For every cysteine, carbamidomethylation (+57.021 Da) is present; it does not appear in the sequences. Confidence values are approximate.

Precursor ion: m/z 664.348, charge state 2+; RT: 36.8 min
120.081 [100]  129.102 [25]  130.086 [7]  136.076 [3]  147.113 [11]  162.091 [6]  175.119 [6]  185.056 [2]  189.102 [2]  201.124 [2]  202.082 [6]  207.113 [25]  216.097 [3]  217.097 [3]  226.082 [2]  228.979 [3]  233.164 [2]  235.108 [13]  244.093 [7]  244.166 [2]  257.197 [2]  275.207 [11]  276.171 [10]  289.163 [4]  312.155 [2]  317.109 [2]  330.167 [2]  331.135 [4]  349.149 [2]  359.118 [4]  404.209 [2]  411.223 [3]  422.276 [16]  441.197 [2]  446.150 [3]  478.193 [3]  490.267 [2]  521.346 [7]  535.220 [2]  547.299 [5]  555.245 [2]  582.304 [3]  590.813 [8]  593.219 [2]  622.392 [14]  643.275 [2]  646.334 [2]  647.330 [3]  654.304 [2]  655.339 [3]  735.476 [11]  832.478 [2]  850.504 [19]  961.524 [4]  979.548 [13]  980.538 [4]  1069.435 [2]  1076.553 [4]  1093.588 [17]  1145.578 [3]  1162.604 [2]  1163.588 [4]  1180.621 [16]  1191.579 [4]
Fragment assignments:
120.081	imm F
129.102	y1-H2O
130.086	y1-NH3
147.113	y1
201.124	int TV
202.082	int SN
207.113	a2
216.097	int NE-CO
217.097	b2-H2O
226.082	int NE-H2O
235.108	b2
244.093	int NE
257.197	y2-H2O
275.207	y2
276.171	int FK
312.155	int DLT-H2O
330.167	int DLT
349.149	b3
359.118	int NED
422.276	y3
446.150	int SNED
478.193	b4
521.346	y4
547.299	y9(2+)
582.304	y10-NH3(2+)
590.813	y10(2+)
593.219	b5
622.392	y5
655.339	precursor-H2O(2+)
735.476	y6
850.504	y7
979.548	y8
1076.553	y9-NH3
1093.588	y9
1162.604	y10-H2O
1180.621	y10
Top hit: FSNEDLTVFKK - high, 99%
Chemical formula: C61H94N14O19
Monoisotopic mass: 1326.6820 Da
Cleavages seen: 10 of 10

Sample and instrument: Sample details: organism: Metallosphaera javensis; material: whole cells; treatment: none (host monoculture). Cleavage enzyme: trypsin. Tandem mass spectra were obtained on Orbitrap Exploris 480 by means of HCD fragmentation.